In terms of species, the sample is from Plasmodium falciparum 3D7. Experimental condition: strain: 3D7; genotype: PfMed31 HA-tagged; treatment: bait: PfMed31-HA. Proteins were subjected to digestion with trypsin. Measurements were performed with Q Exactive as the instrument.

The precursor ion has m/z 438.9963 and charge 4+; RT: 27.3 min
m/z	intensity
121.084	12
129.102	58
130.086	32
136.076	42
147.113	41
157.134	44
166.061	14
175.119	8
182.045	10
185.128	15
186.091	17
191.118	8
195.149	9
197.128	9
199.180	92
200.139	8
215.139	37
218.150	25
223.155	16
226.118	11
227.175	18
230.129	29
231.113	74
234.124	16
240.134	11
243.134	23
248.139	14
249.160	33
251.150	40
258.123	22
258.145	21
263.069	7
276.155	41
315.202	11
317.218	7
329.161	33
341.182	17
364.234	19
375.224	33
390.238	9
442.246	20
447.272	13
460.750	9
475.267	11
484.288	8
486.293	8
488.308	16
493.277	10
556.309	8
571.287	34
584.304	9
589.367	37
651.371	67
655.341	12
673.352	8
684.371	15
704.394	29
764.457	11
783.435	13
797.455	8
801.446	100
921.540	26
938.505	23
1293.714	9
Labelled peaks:
m/z 801.45: y8
m/z 129.10: y1-H2O
m/z 147.11: y1
m/z 589.37: y6
m/z 571.29: b5-H2O
m/z 329.16: b3-H2O
m/z 130.09: y1-NH3
m/z 704.39: y7
m/z 218.15: y2
m/z 938.51: y9
m/z 258.12: b2-H2O
m/z 258.15: int. SVA
m/z 442.25: b4-H2O
m/z 364.23: int. ILH
m/z 341.18: int. PN[Deamidated]K
m/z 684.37: b6-H2O
m/z 248.14: a2
m/z 783.44: y8-H2O
m/z 240.13: int. SVA-H2O
m/z 493.28: int. EILH
m/z 460.75: y9-H2O^2+
m/z 1293.71: y12
m/z 197.13: y6^3+
m/z 584.30: int. PN[Deamidated]KGSV
m/z 200.14: y2-H2O
m/z 797.46: b7-H2O
m/z 317.22: y3
ID: QFALEILHPN[Deamidated]KGSVAK
Reliability: high, 99%
Mods: deamidation on N10
Elemental formula: C80H129N21O23
Calculated monoisotopic mass: 1751.9570 Da
Precursor error: -0.5 ppm
Intensity explained: 43%
Bonds covered: 8 of 15
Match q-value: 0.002
Protein: 40S ribosomal protein S24 (PF3D7_0519400, Q8I3R6)
Organism: Plasmodium falciparum
Neutral mass: 1751.956 Da